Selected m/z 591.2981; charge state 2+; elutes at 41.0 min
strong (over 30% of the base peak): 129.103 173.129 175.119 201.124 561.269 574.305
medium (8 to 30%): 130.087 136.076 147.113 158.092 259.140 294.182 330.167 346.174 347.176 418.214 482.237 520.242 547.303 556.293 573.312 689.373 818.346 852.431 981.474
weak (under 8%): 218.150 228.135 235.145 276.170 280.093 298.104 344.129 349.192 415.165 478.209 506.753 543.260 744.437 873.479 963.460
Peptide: SIEYKPDMAK [high]
Modified residues: none | Elemental formula: C52H84N12O17S | Intensity explained: 56% | Protein match: UDP-glucuronosyltransferase (UGT41A1, G9LPV2) | Location: 399-408 | Organism: Bombyx mori | Order not fixed by the main ion series: S1-I2, P6-D7
Assignments: 147.113 -> y1, 218.150 -> y2, 349.192 -> y3, 561.269 -> y5, 689.373 -> y6, 852.431 -> y7, 981.474 -> y8, 201.124 -> b2, 330.167 -> b3, 129.103 -> y1-H2O, 130.087 -> y1-NH3, 543.260 -> y5-H2O, 963.460 -> y8-H2O, 482.237 -> y8-H2O++, 173.129 -> a2, 344.129 -> int. PDM, 415.165 -> int. PDMA, 136.076 -> imm(Y)

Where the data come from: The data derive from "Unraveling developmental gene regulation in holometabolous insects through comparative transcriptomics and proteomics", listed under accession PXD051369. Derived from Bombyx mori. Experimental condition: material: whole animal; time: pupa, day 3 post-pupation; stage: pupa. Digestion enzyme: trypsin. Spectra were acquired by HCD fragmentation; the instrument was Orbitrap Exploris 480.